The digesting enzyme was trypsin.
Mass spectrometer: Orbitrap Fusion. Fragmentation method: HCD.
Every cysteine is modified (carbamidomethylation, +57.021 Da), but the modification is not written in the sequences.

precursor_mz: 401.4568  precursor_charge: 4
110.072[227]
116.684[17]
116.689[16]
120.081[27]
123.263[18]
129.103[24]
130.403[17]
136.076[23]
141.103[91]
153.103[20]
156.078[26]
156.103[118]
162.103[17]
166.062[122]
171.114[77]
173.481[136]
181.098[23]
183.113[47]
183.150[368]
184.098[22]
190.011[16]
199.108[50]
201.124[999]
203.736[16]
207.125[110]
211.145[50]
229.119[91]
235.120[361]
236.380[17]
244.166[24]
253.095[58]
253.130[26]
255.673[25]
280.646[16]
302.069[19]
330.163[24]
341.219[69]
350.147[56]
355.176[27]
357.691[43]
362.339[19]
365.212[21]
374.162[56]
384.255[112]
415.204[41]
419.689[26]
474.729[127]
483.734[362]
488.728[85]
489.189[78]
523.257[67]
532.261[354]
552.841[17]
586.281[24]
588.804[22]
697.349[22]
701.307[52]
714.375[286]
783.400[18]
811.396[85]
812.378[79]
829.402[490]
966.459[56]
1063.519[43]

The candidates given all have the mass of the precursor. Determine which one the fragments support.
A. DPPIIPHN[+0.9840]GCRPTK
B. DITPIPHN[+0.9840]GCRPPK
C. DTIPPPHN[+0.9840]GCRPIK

B

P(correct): 99%
Fragment ions:
y(2)+: 244.166
y(3)+: 341.219
y(3)++: 171.114
y(6)+: 714.375
y(6)++: 357.691
y(7)+: 829.402
y(7)++: 415.204
y(8)+: 966.459
y(8)++: 483.734
y(9)+: 1063.519
y(9)++: 532.261
y(9)+++: 355.176
y(10)++: 588.804
b(2)+: 229.119
b(3)+: 330.163
y(1)-H2O+: 129.103
y(6)-NH3+: 697.349
y(7)-NH3+: 812.378
a(2)+: 201.124
internal TP-H2O: 181.098
internal PI-CO: 183.150
internal TP: 199.108
internal PH-CO: 207.125
internal PI: 211.145
internal PH: 235.120
internal HN[+0.9840]: 253.095
internal PHN[+0.9840]: 350.147
internal GCR: 374.162
internal N[+0.9840]GCR: 489.189
immonium H: 110.072